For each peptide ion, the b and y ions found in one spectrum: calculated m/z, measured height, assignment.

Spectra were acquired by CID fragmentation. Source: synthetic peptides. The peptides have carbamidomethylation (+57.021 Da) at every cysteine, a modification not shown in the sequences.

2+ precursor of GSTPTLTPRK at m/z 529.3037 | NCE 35
246.11 1 b3
303.21 1 y2
307.70 1 y5++
343.16 1 b4
358.23 1 y6++
400.27 10 y3
406.75 100 y7++
444.21 1 b5
457.28 19 y8++
501.31 15 y4
557.29 1 b6
614.40 7 y5
658.34 1 b7
715.45 5 y6
755.39 1 b8
812.50 24 y7
911.49 2 b9
913.55 1 y8

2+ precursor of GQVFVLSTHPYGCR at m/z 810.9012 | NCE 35
285.16 5 b3
335.15 2 y2
392.17 5 y3
432.22 4 b4
445.70 2 y7++
485.26 2 b9++
489.22 2 y8++
531.29 8 b5
545.76 5 y9++
555.23 4 y4
595.29 9 y10++
615.32 2 b11++
644.38 5 b6
652.29 100 y5
668.83 22 y11++
718.36 17 y12++
723.85 2 b13++
731.41 5 b7
782.39 3 y13++
789.35 42 y6
832.46 1 b8
890.39 19 y7
969.52 35 b9
977.43 51 y8
1066.57 4 b10
1090.51 45 y9
1189.58 13 y10
1229.63 4 b11
1286.65 1 b12
1336.65 10 y11
1435.72 2 y12
1446.68 2 b13

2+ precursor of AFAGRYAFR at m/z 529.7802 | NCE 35
175.12 100 y1
219.11 24 b2
252.14 9 b5++
278.65 1 y4++
290.15 6 b3
322.19 9 y2
347.17 2 b4
369.19 7 b7++
385.21 13 y6++
393.22 17 y3
420.73 17 y7++
442.72 5 b8++
494.26 45 y8++
503.27 24 b5
556.29 40 y4
666.34 8 b6
712.39 1 y5
737.37 28 b7
769.41 5 y6
840.45 7 y7
884.44 98 b8
987.52 1 y8

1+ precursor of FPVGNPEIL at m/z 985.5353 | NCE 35
344.20 2 b3
374.23 2 y3
401.22 2 b4
471.28 22 y4
515.26 52 b5
585.32 3 y5
612.31 2 b6
642.35 4 y6
741.36 32 b7
741.41 32 y7
838.47 11 y8
854.44 100 b8

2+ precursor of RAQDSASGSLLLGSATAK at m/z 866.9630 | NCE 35
319.20 11 y3
356.20 7 b3
390.23 8 y4
430.70 4 b9++
437.27 2 y9++
471.23 90 b4
477.27 9 y5
487.24 5 b10++
509.30 2 y11++
534.29 48 y6
543.78 25 b11++
552.82 2 y12++
558.26 7 b5
588.34 3 y13++
600.32 16 b12++
628.83 9 b13++
629.30 25 b6
647.37 42 y7
672.35 8 b14++
689.36 3 y15++
707.87 4 b15++
716.33 13 b7
753.39 3 y16++
758.39 10 b16++
760.46 27 y8
773.35 11 b8
788.91 8 y17++
793.91 7 b17++
860.39 11 b9
873.54 4 y9
960.57 5 y10
973.47 48 b10
1017.59 9 y11
1086.55 74 b11
1104.63 9 y12
1175.66 8 y13
1199.64 83 b12
1256.66 23 b13
1262.70 100 y14
1343.69 17 b14
1377.72 5 y15
1414.73 29 b15
1505.78 1 y16
1515.78 18 b16
1576.82 4 y17
1586.81 26 b17

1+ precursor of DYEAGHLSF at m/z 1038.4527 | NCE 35
366.20 1 y3
479.18 1 b4
503.26 6 y4
536.20 1 b5
560.28 5 y5
631.32 13 y6
673.26 53 b6
760.36 7 y7
786.34 100 b7
873.37 45 b8
923.43 19 y8

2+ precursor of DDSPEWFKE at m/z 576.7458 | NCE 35
231.06 30 b2
276.16 69 y2
305.16 1 y4++
318.09 26 b3
415.15 1 b4
418.20 22 y6++
423.22 54 y3
461.72 35 y7++
503.22 65 b8++
519.23 19 y8++
544.19 19 b5
609.30 43 y4
730.27 35 b6
738.35 8 y5
835.40 100 y6
877.34 71 b7
922.43 50 y7
1005.43 42 b8
1037.46 1 y8

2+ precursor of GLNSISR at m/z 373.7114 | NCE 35
171.11 35 b2
175.12 11 y1
262.15 31 y2
285.16 11 b3
288.66 21 y5++
345.20 10 y6++
462.27 29 y4
485.27 18 b5
572.30 2 b6
576.31 100 y5
689.39 1 y6

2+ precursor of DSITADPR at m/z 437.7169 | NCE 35
175.12 4 y1
203.07 7 b2
272.17 73 y2
280.15 1 y5++
316.15 20 b3
336.69 17 y6++
387.20 22 y3
417.20 25 b4
458.24 31 y4
488.24 9 b5
559.28 100 y5
603.26 44 b6
672.37 14 y6
700.31 1 b7

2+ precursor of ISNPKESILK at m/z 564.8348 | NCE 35
201.12 5 b2
260.20 12 y2
295.18 1 y5++
315.17 4 b3
335.18 1 b6++
359.23 6 y6++
373.28 3 y3
378.70 1 b7++
407.76 32 y7++
412.22 2 b4
435.24 1 b8++
460.31 18 y4
464.78 79 y8++
491.78 5 b9++
508.29 97 y9++
540.31 2 b5
589.36 15 y5
669.36 17 b6
717.45 9 y6
756.39 5 b7
814.50 100 y7
869.47 24 b8
928.55 18 y8
982.56 23 b9
1015.58 9 y9

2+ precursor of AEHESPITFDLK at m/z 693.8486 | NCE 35
201.09 1 b2
260.20 12 y2
338.15 14 b3
375.22 3 y3
467.19 15 b4
506.74 1 b9++
522.29 5 y4
554.22 17 b5
564.25 2 b10++
593.81 100 y10++
620.80 1 b11++
623.34 7 y5
651.27 1 b6
658.33 6 y11++
736.42 1 y6
764.36 6 b7
833.48 29 y7
865.41 3 b8
920.51 40 y8
1012.47 3 b9
1049.55 25 y9
1127.50 22 b10
1186.61 2 y10
1240.58 7 b11
1315.65 1 y11

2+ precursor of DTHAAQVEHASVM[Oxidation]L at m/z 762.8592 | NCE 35
217.08 1 b2
279.14 13 y2
354.14 6 b3
362.17 1 b7++
378.21 4 y3
425.18 9 b4
451.23 1 y8++
465.24 2 y4
495.23 1 b9++
496.22 8 b5
530.74 4 b10++
536.27 3 y5
574.26 8 b11++
586.29 1 y11++
623.79 7 b12++
624.27 14 b6
654.82 11 y12++
673.33 10 y6
697.31 100 b13++
705.35 19 y13++
723.34 16 b7
802.38 7 y7
852.38 8 b8
901.44 8 y8
989.44 7 b9
1029.50 6 y9
1060.48 10 b10
1100.54 13 y10
1147.51 10 b11
1171.58 8 y11
1246.58 20 b12
1308.64 1 y12
1393.62 1 b13